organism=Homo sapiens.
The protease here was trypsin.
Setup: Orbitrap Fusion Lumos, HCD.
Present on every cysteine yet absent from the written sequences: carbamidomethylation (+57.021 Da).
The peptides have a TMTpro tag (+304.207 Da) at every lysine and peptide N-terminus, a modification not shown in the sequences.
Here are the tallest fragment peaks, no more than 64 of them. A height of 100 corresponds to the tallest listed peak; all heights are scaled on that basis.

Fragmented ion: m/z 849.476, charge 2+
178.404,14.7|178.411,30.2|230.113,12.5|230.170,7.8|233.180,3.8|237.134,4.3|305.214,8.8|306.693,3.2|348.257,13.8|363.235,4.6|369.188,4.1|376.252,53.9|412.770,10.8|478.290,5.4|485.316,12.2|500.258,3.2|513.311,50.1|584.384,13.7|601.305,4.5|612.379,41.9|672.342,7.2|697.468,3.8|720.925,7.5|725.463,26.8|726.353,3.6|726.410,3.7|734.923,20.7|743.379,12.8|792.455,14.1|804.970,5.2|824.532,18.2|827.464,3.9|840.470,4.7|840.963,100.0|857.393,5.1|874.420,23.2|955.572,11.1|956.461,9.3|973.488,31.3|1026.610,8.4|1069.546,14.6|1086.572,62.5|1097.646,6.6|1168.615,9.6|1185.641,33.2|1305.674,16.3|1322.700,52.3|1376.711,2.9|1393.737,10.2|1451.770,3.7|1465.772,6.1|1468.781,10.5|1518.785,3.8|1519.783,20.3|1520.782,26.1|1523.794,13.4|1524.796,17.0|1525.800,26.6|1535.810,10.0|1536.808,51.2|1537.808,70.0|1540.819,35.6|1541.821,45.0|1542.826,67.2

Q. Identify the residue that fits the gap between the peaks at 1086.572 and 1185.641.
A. The difference is 99.069, which corresponds to valine (V), residue mass 99.068.

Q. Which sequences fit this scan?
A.
1. AHVIVMAATNRPN, firm, 99%

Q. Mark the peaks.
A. 230.11 is y2+, 237.13 is HV internal, 305.21 is cleaved tag, 348.26 is a1+, 369.19 is y3-NH3+, 376.25 is b1+, 478.29 is b6++, 485.32 is a2+, 500.26 is y4+, 513.31 is b2+, 584.38 is a3+, 601.31 is y5+, 612.38 is b3+, 672.34 is y6+, 697.47 is a4+, 725.46 is b4+, 726.35 is y7-NH3+, 726.41 is b11-NH3++, 734.92 is b11++, 743.38 is y7+, 824.53 is b5+, 840.47 is precursor-H2O++, 840.96 is precursor-NH3++, 857.39 is y8-NH3+, 874.42 is y8+, 955.57 is b6+, 956.46 is y9-NH3+, 973.49 is y9+, 1026.61 is b7+, 1069.55 is y10-NH3+, 1086.57 is y10+, 1097.65 is b8+, 1168.62 is y11-NH3+, 1185.64 is y11+, 1305.67 is y12-NH3+, 1322.70 is y12+

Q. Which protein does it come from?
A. Transitional endoplasmic reticulum ATPase (VCP, P55072), residues 339 to 351.

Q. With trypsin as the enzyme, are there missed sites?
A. There are none.

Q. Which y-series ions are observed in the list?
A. y2, y4, y5, y6, y7, y8, y9, y10, y11 and y12.

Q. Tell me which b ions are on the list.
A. b1, b2, b3, b4, b5, b6, b7, b8 and b11.